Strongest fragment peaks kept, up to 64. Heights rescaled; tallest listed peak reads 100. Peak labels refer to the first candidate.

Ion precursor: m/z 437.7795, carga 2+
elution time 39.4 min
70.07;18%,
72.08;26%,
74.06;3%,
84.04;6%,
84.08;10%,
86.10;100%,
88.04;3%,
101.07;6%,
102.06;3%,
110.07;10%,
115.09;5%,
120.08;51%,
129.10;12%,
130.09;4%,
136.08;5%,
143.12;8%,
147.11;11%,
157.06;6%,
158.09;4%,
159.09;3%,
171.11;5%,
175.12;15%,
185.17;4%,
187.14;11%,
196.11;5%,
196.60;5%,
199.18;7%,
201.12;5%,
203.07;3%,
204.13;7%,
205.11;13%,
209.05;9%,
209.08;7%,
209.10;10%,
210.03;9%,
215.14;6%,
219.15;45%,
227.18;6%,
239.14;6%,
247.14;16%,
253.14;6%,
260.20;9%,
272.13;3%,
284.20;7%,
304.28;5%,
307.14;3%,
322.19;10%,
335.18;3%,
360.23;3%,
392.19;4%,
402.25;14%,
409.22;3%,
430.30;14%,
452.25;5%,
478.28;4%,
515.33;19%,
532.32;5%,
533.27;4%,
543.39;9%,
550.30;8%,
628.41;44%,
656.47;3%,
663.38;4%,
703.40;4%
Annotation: 175.12 [y1 +R] | 402.25 [y3 +LN] | 515.33 [y4 +L] | 628.41 [y5 +L] | 247.14 [b2 +FV] | 360.23 [b3 +L] | 158.09 [y1-NH3] | 272.13 [y2-NH3] | 219.15 [a2] | 199.18 [internal LL-CO] | 227.18 [internal LL] | 72.08 [imm V] | 86.10 [imm L/I] | 120.08 [imm F]
ID: FVLLLNR, 45%; FVLLINR, 45%
Mass alone cannot separate the I and L versions.
Observed mass: 873.544 Da

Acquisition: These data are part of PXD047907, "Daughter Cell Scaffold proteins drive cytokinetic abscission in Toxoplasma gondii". Sample from Toxoplasma gondii GT1. Sample conditions: material: tachyzoites. Cleaved with trypsin. Analysis was carried out on Q Exactive.